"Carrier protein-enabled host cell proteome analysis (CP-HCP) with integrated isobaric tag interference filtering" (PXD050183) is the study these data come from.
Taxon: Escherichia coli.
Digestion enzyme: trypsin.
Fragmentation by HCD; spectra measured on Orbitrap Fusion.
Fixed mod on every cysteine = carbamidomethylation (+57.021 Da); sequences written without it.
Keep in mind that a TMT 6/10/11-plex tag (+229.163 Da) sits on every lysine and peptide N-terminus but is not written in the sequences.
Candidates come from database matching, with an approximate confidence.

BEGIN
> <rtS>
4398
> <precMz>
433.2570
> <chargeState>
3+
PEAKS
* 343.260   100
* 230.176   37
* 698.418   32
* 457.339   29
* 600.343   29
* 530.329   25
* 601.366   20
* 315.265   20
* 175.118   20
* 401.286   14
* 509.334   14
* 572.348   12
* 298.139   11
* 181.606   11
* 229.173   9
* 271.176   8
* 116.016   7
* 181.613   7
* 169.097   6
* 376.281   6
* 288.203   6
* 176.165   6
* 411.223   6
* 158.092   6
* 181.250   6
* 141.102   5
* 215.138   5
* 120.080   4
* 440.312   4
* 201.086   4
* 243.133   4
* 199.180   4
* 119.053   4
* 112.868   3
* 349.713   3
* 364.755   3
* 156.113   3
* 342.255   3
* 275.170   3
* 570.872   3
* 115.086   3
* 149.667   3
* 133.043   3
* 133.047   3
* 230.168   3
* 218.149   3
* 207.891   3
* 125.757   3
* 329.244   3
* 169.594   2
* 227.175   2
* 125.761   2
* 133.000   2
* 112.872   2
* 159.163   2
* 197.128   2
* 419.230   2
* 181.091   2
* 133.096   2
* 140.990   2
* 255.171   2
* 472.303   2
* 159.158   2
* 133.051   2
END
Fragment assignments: y1 175.118, y2 288.203, y3 401.286, y4 530.329, y5 601.366, y6 698.418, y6 2+ 349.713, b3 600.343, y1-NH3 158.092, y2-NH3 271.176, int(PA-CO) 141.102, int(PA) 169.097, int(LL-CO) 199.180, int(AE) 201.086, int(EL-CO) 215.138, int(LL) 227.175, int(EL) 243.133, int(PAE) 298.139, int(PAEL) 411.223, imm(C(cam)) 133.043, whole tag 230.168
Ranked matches:
1. LPCPAELLR 99%
Modified residues: only the fixed ones
Molecular formula: C55[13C]4H101N14[15N]O15S
Calculated mass: 1296.7427 Da
Error: +5.0 ppm
Cleavages seen: 6 of 8
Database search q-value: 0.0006
Protein match: Tryptophanase (tnaA, Q8XB34)
Location: 411-419
Species: Escherichia coli
Order taken from the database: L1-C3